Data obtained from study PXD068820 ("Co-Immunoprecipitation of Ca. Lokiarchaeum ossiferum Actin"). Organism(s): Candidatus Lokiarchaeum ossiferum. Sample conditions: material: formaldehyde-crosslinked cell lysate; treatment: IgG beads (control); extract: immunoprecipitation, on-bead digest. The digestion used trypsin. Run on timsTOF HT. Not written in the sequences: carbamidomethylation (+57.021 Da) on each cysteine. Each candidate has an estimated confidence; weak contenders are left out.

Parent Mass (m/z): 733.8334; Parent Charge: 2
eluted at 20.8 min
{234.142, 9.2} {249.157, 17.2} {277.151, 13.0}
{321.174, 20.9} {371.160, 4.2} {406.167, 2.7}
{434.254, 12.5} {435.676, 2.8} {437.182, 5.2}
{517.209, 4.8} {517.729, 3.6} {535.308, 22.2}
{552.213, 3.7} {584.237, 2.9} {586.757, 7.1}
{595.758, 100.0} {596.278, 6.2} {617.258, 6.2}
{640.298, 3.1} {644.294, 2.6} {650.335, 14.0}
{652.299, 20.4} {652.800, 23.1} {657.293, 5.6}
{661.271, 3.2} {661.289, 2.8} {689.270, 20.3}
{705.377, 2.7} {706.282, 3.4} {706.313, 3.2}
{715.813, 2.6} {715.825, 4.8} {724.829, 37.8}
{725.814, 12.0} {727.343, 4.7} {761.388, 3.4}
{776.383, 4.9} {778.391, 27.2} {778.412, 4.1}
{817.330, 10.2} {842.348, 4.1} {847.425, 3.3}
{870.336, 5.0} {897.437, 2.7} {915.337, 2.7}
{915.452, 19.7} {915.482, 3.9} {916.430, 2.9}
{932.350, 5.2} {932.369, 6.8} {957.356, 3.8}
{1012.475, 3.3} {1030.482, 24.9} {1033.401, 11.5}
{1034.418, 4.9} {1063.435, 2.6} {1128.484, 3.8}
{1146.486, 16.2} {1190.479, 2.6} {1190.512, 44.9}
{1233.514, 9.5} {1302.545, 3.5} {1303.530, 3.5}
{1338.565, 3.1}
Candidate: YICDHQDTISSK
Confidence: 0.75
Assigned peaks:
234.142	y2
249.157	a2
277.151	b2
321.174	y3
434.254	y4
437.182	b3
517.209	b8^2+
535.308	y5
552.213	b4
586.757	y10-H2O^2+
595.758	y10^2+
617.258	b10^2+
650.335	y6
652.299	y11^2+
652.800	y11^2+ isotope
661.271	a5
689.270	b5
724.829	prec-H2O^2+
778.391	y7
817.330	b6
897.437	y8-H2O
915.337	b7-NH3
915.452	y8
932.350	b7
1012.475	y9-H2O
1030.482	y9
1033.401	b8
1128.484	b9-H2O
1146.486	b9
1190.512	y10
1233.514	b10
1302.545	b11-H2O
1303.530	b11-NH3